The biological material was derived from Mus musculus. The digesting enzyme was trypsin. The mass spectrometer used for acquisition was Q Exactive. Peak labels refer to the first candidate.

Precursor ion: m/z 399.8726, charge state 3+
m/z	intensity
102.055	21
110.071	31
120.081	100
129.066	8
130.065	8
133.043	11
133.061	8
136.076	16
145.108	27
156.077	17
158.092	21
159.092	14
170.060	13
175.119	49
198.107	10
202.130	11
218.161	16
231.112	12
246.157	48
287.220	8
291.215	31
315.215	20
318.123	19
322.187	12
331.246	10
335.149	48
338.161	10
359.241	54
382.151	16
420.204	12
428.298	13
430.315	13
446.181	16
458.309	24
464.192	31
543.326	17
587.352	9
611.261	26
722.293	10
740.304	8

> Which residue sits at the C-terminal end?
It is arginine (R).

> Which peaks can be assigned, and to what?
102.06 (imm. E) | 120.08 (imm. F) | 133.04 (imm. C(cam)) | 145.11 (tag ion) | 158.09 (y1-NH3) | 175.12 (y1) | 218.16 (a1) | 246.16 (b1) | 318.12 (y2-NH3) | 331.25 (a2) | 335.15 (y2) | 359.24 (b2) | 430.32 (a3) | 446.18 (y3-H2O) | 458.31 (b3) | 464.19 (y3) | 587.35 (b4) | 611.26 (y4) | 722.29 (y5-H2O) | 740.30 (y5)

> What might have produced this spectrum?
- (itraq4)-TIVEFEC(cam)R (99%)

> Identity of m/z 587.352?
The peak at m/z 587.352 is assigned to b4, which represents the first 4 residues (TIVE), charge 1+.

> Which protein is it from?
CXXC motif containing zinc binding protein (Czib, Q8BHG2), residues 96 to 103.